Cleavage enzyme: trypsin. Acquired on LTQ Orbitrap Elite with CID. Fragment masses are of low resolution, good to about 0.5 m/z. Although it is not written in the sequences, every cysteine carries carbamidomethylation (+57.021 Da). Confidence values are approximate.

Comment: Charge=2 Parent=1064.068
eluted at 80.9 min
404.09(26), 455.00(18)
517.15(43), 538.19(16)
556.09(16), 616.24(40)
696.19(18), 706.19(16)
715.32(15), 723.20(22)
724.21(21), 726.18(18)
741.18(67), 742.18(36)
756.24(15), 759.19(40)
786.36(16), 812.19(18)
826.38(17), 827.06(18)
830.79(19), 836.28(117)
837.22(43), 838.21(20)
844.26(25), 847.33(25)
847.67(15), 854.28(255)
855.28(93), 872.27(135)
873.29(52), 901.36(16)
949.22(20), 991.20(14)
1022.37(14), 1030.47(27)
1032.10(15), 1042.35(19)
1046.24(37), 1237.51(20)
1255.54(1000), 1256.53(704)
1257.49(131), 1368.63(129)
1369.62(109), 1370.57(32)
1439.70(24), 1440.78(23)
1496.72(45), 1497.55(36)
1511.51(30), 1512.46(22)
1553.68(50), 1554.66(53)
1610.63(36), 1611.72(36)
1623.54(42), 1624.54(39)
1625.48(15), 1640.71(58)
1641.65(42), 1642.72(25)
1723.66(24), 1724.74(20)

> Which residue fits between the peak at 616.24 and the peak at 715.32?
Observed 99.08, residue mass 99.07, matched to valine (V).

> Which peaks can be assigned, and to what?
404.09 is y4, 517.15 is y5, 556.09 is b7-H2O, 616.24 is y6, 715.32 is y7, 741.18 is b10-H2O, 759.19 is b10, 786.36 is y8, 844.26 is a11, 854.28 is b11-H2O, 855.28 is b11-H2O isotope, 872.27 is b11, 873.29 is b11 isotope, 901.36 is y9, 1030.47 is y10, 1237.51 is y12-H2O, 1255.54 is y12, 1256.53 is y12 isotope, 1368.63 is y13, 1369.62 is y13 isotope, 1439.70 is y14, 1440.78 is y14 isotope, 1496.72 is y15, 1497.55 is y15 isotope, 1511.51 is b17, 1512.46 is b17 isotope, 1553.68 is y16, 1554.66 is y16 isotope, 1610.63 is b18, 1611.72 is b18 isotope, 1640.71 is y17, 1641.65 is y17 isotope, 1723.66 is b19, 1724.74 is b19 isotope

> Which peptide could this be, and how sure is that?
GAGTSLSGGAIPQEDAVVLGLSK
P(correct): 99%